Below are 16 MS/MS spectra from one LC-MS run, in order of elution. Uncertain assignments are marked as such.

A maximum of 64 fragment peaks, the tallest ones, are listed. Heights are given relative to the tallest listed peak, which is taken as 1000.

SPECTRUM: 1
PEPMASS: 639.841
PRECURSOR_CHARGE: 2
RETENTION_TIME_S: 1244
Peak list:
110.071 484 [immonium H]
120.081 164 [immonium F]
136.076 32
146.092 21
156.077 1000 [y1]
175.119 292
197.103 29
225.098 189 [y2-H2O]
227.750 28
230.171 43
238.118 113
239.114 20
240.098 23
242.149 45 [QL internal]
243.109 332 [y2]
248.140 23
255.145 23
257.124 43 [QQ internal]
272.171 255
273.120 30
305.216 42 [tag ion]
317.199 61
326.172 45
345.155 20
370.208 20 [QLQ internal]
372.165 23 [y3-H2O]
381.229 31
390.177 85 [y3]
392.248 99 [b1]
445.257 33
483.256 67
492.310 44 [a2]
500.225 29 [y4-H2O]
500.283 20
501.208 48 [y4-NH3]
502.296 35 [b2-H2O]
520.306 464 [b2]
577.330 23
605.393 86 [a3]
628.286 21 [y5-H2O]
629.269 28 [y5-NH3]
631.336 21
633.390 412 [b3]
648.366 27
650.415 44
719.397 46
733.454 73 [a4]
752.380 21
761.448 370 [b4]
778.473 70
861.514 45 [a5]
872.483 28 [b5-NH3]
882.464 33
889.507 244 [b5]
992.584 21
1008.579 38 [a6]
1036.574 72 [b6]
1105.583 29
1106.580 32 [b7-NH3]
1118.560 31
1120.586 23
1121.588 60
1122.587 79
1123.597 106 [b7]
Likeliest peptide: (tmtpro)-SQLQQFSH (confidence 0.99)
Monoisotopic mass: 1277.6689 Da
Specificity: one end was not made by the enzyme

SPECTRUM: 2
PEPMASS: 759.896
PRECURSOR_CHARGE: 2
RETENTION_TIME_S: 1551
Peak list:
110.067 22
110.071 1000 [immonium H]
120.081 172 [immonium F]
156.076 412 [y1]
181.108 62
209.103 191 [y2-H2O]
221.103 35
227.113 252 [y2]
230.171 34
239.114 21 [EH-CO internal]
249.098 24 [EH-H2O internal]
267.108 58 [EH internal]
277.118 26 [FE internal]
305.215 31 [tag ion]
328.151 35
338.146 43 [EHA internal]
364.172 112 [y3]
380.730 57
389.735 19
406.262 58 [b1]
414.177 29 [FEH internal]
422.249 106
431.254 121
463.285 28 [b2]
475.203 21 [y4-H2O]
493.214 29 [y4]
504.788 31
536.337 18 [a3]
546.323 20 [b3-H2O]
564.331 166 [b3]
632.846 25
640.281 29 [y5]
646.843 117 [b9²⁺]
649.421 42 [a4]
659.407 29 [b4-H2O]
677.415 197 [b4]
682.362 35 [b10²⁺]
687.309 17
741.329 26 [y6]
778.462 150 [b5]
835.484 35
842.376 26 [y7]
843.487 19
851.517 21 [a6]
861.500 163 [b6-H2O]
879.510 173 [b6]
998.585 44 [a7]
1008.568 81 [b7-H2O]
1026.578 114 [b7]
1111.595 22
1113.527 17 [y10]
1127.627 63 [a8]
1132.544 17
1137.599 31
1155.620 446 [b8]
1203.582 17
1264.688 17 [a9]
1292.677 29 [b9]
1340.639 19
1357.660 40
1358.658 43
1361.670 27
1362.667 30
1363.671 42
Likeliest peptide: (tmtpro)-TGTITTFEHAH (confidence 0.99)
Monoisotopic mass: 1517.7799 Da
Specificity: one end was not made by the enzyme

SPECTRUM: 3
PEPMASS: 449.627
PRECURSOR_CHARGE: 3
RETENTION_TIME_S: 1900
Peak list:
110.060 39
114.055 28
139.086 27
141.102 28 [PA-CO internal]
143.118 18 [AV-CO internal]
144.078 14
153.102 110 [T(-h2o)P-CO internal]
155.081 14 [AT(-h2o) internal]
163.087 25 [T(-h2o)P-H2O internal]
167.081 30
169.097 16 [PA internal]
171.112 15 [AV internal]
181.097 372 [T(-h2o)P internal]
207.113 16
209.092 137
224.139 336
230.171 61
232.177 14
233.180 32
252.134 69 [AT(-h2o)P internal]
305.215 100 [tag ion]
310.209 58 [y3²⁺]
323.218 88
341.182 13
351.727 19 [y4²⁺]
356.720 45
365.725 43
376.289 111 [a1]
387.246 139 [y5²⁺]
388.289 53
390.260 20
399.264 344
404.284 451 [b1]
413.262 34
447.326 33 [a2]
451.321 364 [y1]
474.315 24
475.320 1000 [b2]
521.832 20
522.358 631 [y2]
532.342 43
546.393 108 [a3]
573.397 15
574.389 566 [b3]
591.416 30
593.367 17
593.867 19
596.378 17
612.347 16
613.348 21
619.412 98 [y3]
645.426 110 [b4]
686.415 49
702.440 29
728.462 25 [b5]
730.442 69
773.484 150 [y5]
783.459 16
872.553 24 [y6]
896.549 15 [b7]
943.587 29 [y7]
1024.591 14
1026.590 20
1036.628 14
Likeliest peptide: (tmtpro)-VAVAT(-h2o)PAK(tmtpro) (confidence 0.90)
Monoisotopic mass: 1345.8579 Da

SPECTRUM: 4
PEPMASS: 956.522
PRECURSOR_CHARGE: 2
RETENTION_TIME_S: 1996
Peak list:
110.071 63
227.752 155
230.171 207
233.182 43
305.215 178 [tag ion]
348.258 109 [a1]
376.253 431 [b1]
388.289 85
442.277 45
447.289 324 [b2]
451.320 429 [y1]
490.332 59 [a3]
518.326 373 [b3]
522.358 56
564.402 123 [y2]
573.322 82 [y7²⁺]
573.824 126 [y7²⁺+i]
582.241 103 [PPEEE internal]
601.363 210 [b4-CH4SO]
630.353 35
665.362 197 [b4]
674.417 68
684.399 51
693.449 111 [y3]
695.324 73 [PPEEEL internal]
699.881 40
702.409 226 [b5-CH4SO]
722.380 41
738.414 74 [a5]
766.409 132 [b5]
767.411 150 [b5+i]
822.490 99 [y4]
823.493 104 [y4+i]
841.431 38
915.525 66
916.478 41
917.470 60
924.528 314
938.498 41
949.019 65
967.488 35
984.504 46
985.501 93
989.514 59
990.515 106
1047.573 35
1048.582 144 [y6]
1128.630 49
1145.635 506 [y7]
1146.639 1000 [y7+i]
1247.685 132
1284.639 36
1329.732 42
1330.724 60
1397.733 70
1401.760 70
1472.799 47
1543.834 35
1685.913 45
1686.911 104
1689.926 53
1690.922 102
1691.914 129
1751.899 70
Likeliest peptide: (tmtpro)-AAAM(ox)TPPEEELK(tmtpro) at M+1 (confidence 0.99)
Monoisotopic mass: 1910.0316 Da

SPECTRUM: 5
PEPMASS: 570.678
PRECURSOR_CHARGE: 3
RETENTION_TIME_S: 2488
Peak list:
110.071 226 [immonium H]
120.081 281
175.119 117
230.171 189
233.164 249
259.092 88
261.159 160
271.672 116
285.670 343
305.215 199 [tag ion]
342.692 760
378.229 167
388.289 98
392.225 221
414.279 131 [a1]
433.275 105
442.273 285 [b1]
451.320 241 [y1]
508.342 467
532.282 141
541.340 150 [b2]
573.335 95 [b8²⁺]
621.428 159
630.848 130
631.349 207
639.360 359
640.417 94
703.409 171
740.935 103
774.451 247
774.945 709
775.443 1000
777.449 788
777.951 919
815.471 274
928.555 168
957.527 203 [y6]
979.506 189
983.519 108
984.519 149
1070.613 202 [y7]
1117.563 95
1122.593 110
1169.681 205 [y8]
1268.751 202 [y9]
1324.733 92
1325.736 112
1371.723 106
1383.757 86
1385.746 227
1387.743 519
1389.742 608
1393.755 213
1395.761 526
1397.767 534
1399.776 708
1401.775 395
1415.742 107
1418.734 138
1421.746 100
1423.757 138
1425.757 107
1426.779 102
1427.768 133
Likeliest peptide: (tmtpro)-HVVLGAIENK(tmtpro) plus a sodium ion in place of a proton (+21.982 Da), site not determined (confidence 0.40); or none of these (confidence 0.60)

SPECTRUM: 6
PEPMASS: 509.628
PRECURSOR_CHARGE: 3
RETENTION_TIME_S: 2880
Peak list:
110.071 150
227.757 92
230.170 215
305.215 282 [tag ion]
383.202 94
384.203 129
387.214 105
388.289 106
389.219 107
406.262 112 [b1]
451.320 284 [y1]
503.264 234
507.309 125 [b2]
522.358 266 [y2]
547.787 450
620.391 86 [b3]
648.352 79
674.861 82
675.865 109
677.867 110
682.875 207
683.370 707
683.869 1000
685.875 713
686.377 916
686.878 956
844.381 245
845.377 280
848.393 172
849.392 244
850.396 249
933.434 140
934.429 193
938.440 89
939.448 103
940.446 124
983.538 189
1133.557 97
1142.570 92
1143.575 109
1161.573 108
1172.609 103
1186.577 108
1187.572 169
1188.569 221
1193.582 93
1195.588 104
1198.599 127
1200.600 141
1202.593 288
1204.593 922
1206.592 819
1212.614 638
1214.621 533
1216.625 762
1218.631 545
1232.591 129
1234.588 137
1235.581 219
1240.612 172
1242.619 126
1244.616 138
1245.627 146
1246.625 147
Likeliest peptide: (tmtpro)-TTIFTDAK(tmtpro) + a sodium ion in place of a proton (+21.982 Da) (site open) (confidence 0.40); or none of these (confidence 0.60)

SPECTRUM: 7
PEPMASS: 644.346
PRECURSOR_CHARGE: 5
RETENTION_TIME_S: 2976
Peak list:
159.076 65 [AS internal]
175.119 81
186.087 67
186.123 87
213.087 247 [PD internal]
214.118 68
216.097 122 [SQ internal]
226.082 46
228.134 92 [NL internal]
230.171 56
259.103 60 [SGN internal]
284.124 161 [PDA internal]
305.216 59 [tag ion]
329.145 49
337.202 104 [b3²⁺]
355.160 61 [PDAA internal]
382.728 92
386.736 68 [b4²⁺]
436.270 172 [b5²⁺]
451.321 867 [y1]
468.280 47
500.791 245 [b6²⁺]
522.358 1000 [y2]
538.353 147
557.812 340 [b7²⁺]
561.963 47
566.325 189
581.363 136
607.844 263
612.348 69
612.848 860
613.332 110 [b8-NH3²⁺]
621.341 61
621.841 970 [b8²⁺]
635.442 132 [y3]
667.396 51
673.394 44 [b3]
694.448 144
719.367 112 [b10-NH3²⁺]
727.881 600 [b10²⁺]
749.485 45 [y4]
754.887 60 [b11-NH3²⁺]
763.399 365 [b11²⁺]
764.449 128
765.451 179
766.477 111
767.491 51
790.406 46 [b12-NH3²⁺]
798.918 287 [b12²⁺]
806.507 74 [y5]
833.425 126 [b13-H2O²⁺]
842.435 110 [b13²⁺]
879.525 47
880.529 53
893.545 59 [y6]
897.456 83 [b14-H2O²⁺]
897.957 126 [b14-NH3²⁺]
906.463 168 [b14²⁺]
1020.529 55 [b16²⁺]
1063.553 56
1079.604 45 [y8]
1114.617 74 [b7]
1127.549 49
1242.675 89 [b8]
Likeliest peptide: (tmtpro)-RPDVVENQPDAASQLN(deam)VDASGNLAK(tmtpro) (confidence 0.75); or (tmtpro)-RPDVVENQPDAASQLNVDASGNLAK(tmtpro) at M+1 (confidence 0.15)
The 1 Da shift has two readings: isotope or deamidation.

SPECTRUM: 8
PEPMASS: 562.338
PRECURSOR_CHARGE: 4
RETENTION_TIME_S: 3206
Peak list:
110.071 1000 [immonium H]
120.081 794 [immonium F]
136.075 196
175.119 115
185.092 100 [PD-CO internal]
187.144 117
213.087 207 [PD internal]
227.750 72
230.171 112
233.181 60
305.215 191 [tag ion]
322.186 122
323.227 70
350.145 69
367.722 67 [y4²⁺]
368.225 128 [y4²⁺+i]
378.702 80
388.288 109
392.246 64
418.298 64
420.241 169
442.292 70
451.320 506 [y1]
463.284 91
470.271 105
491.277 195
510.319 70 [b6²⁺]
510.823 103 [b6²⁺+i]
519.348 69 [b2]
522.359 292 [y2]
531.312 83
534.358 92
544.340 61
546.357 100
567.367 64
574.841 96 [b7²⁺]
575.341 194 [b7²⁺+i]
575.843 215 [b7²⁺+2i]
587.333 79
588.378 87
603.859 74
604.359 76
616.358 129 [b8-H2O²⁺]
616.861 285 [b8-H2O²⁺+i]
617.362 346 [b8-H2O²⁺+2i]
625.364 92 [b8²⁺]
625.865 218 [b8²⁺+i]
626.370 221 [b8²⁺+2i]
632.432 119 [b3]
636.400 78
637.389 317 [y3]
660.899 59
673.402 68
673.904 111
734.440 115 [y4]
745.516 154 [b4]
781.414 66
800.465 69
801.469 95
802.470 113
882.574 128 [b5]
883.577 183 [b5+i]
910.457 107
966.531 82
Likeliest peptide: (tmtpro)-TIIIHHETIFPDAK(tmtpro) at M+3 (confidence 0.90)
Monoisotopic mass: 2242.2971 Da

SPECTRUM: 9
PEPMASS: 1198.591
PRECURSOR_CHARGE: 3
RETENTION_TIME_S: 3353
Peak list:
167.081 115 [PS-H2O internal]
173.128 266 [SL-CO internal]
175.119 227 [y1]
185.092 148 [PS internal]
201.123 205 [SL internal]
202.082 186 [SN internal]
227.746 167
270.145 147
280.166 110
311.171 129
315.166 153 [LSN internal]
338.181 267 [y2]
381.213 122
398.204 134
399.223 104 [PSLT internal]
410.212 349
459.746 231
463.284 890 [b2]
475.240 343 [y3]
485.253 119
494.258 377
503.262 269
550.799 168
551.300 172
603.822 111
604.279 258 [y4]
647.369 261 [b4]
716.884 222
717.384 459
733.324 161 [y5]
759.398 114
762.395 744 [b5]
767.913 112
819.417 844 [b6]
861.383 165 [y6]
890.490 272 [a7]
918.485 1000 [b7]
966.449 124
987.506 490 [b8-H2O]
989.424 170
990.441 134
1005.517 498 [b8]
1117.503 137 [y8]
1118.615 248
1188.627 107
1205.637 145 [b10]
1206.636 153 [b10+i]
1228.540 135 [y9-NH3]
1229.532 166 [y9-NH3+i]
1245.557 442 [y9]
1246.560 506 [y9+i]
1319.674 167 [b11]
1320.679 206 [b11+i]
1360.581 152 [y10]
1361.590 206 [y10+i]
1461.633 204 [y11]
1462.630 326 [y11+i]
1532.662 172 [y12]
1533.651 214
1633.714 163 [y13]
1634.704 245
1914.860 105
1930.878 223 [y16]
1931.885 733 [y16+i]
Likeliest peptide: (tmtpro)-GTPSDGVSLSNLTQPSLTATDQQQQEEHYR at M+2 (confidence 0.98)
Monoisotopic mass: 3590.7410 Da

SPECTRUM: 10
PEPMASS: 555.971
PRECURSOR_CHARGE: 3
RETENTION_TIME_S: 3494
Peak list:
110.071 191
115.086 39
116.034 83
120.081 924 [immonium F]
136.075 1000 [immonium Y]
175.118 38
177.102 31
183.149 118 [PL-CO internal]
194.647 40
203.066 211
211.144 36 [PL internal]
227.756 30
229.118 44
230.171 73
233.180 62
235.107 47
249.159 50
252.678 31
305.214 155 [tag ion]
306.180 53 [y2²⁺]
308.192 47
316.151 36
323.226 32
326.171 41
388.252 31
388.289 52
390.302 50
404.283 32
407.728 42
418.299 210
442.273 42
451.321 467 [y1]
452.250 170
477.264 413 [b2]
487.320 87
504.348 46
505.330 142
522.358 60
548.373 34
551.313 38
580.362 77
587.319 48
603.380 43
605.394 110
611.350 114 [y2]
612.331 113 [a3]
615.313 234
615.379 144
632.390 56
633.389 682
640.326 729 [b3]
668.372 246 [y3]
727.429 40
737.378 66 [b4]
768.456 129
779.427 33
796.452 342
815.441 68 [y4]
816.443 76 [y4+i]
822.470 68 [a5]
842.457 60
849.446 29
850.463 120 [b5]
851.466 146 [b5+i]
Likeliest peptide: (tmtpro)-GDYPLFGC(cam)K(tmtpro) at M+1 (confidence 0.99)
Monoisotopic mass: 1663.8889 Da

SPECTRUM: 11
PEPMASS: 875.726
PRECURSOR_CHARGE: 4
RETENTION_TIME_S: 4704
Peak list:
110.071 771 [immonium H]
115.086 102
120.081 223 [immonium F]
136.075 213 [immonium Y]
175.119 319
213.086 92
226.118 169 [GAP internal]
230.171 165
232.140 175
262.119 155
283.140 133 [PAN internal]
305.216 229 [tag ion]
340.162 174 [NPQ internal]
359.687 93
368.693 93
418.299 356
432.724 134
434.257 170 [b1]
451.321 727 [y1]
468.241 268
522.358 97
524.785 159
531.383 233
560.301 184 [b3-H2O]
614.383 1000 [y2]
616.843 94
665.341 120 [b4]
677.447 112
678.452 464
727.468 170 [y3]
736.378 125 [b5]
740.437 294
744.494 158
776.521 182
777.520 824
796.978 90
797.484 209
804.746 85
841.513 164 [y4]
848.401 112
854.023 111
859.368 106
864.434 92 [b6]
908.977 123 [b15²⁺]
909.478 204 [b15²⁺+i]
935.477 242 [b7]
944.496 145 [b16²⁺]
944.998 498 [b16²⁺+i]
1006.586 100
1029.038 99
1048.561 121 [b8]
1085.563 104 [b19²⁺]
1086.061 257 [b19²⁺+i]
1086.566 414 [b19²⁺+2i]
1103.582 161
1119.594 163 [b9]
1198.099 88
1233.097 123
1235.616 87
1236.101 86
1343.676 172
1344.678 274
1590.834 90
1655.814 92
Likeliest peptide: (tmtpro)-EGSSAQALALYVQHGAPANPQNFNIYK(tmtpro) at M+3 (confidence 0.85); or none of these (confidence 0.15)
Monoisotopic mass: 3495.8396 Da

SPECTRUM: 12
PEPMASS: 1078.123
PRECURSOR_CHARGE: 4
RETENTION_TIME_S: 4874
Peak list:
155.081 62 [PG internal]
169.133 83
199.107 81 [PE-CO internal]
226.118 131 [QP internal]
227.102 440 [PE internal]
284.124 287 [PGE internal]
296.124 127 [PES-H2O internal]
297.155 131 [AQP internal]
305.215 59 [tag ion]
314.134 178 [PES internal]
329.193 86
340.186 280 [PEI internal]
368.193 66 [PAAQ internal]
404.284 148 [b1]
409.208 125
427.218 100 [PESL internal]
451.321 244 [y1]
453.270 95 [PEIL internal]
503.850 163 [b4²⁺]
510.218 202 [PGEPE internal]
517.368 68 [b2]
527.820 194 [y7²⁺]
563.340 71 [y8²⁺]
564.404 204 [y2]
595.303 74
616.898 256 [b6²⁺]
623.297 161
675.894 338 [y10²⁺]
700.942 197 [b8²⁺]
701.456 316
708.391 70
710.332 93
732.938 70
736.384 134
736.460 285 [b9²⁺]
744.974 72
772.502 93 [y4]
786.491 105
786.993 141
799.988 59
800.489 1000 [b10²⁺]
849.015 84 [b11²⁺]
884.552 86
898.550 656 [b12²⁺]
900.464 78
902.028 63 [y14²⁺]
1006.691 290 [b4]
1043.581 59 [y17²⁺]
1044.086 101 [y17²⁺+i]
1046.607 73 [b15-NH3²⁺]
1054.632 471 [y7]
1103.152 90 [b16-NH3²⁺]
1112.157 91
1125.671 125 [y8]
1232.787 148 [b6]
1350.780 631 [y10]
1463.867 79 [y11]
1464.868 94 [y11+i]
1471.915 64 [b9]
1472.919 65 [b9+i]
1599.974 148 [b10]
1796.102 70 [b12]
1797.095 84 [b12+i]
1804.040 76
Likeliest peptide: (tmtpro)-VLGK(tmtpro)PEPAAQPVPESLPGEPEILPQAPANAHLK(tmtpro) at M+2 (confidence 0.99)
Monoisotopic mass: 4306.4511 Da

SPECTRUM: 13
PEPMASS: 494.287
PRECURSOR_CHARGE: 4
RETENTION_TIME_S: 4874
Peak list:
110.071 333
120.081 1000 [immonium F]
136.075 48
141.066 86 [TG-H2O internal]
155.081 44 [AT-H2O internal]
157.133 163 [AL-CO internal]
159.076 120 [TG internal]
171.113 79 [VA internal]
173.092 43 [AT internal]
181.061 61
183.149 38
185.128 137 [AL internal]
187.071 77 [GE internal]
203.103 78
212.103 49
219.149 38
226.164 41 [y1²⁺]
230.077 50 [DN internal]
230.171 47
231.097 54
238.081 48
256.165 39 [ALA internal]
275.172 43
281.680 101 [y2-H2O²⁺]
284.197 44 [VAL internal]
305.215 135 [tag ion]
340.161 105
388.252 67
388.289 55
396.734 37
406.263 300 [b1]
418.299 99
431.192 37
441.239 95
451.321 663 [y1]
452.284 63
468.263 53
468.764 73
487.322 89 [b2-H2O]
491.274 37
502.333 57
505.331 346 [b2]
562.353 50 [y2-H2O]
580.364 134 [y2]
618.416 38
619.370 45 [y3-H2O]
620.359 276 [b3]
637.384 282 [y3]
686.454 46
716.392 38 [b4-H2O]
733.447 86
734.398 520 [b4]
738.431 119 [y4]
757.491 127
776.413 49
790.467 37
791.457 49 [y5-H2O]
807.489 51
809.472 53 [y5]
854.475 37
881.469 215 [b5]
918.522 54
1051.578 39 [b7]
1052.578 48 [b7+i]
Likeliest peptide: (tmtpro)-TVDNFVALATGEK(tmtpro) at M+1 (confidence 0.99)
Monoisotopic mass: 1972.1126 Da

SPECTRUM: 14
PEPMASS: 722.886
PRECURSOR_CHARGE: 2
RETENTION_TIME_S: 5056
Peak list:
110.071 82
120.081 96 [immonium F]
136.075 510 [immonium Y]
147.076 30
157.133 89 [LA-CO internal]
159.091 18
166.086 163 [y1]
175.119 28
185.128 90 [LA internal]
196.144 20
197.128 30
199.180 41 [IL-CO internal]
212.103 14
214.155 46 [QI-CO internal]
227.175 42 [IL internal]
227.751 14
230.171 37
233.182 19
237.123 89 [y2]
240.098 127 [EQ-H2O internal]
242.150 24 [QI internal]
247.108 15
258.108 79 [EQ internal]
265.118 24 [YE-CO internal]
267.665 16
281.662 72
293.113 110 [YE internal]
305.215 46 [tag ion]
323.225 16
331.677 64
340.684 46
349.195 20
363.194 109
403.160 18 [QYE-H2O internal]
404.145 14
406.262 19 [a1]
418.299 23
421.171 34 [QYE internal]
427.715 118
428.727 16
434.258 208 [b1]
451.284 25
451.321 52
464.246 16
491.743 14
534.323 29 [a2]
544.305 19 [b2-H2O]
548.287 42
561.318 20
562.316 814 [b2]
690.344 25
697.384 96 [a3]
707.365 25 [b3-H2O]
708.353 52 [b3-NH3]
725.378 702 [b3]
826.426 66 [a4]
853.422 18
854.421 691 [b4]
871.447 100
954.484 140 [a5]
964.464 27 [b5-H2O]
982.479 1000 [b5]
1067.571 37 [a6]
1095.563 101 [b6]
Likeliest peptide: (tmtpro)-EQYEQILAF (confidence 0.99)
Monoisotopic mass: 1443.7570 Da
Specificity: one end was not made by the enzyme

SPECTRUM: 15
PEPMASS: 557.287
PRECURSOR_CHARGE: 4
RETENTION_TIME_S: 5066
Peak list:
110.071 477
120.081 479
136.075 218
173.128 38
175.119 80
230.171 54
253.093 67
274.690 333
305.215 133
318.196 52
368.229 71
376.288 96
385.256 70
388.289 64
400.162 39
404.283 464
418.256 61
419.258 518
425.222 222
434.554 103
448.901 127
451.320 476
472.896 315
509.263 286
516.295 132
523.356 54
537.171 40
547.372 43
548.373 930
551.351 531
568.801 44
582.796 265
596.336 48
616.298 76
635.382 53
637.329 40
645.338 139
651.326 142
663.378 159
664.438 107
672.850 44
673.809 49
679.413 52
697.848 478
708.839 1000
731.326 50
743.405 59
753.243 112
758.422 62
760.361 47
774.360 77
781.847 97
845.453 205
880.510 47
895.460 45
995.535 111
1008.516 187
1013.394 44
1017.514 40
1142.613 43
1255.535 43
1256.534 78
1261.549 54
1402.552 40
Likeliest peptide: unidentified

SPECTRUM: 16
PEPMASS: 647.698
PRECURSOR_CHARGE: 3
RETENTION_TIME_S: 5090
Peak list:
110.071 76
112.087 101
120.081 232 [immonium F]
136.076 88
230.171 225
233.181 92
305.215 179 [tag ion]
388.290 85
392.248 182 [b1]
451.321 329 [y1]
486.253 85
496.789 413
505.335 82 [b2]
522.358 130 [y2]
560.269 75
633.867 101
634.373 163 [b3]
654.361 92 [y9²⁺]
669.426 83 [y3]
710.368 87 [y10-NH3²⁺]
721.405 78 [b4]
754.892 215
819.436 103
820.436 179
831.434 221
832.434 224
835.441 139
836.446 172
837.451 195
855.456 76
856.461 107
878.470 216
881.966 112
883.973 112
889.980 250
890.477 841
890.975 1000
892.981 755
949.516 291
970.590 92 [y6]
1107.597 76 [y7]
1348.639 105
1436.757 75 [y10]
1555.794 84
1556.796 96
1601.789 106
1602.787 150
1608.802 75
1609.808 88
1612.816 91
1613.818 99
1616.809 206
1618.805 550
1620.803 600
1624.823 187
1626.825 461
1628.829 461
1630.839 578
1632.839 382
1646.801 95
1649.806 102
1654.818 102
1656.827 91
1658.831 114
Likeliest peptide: (tmtpro)-SLESLDTSLFAK(tmtpro) plus a sodium ion in place of a proton (+21.982 Da), site not determined (confidence 0.40); or none of these (confidence 0.60)

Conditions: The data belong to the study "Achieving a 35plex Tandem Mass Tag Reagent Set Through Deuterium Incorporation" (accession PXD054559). Sample from Homo sapiens. Sample details: material: cells. Digestion of the proteins employed trypsin. Fragmentation: HCD.